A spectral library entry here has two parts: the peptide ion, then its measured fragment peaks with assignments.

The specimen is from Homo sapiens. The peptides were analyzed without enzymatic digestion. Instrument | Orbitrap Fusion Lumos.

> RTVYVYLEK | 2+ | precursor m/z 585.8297
-----
  129.102; 74 "y1-H2O"
  130.086; 11 "y1-NH3"
  136.076; 28 "Y immonium"
  147.113; 27 "y1"
  258.144; 20 "y2-H2O"
  276.155; 21 "y2"
  389.238; 11 "y3"
  552.302; 11 "y4"
  619.356; 52 "b5"
  754.423; 13 "a6"
  782.418; 86 "b6"
  867.506; 34 "a7"
  895.501; 68 "b7"
  996.548; 20 "a8"
  1024.545; 101 "b8"
  1042.558; 13
  1153.623; 33
  1170.649; 1000 "p"
-----
Reliability: 99%

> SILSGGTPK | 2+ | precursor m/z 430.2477
-----
  120.080; 14
  128.107; 22
  129.102; 226 "y1-H2O"
  147.113; 26 "y1"
  173.128; 1000 "a2"
  178.151; 18
  199.180; 12
  200.139; 16
  201.123; 323 "b2"
  226.154; 76 "y2-H2O"
  244.165; 330 "y2"
  285.119; 22
  303.129; 18 "internal-SGGT"
  314.207; 21 "b3"
  330.189; 13 "y7 2+"
  345.213; 19 "y3"
  384.223; 16 "y4-H2O"
  388.219; 21
  394.728; 15
  398.202; 22
  402.236; 18 "y4"
  416.213; 15
  437.273; 21
  441.245; 26 "y5-H2O"
  451.268; 25
  459.255; 132 "y5"
  459.784; 16
  528.277; 96 "y6-H2O"
  546.287; 492 "y6"
  548.834; 24
  588.352; 16
  615.343; 29
  623.349; 14
  641.361; 182 "y7-H2O"
  659.371; 917 "y7"
  1001.599; 35
  1029.594; 45
  1046.619; 39
  1095.657; 91
  1157.686; 63
-----
Reliability: 99%

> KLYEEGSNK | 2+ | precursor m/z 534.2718
-----
  129.102; 213 "y1-H2O"
  147.113; 18 "y1"
  197.165; 21
  226.118; 14
  242.186; 21 "b2"
  261.155; 13 "y2"
  405.209; 29 "y4"
  405.248; 12 "b3"
  451.301; 13
  525.267; 19 "p-H2O 2+"
  663.290; 46 "y6"
  807.388; 15 "b7"
  809.335; 12 "y7-NH3"
  826.357; 333 "y7"
  904.406; 10 "b8-NH3"
  921.431; 23 "b8"
  922.418; 48 "y8-NH3"
  939.441; 252 "y8"
  949.426; 11
  1032.500; 15
  1050.510; 178
  1067.535; 1000 "p"
-----
Reliability: 99%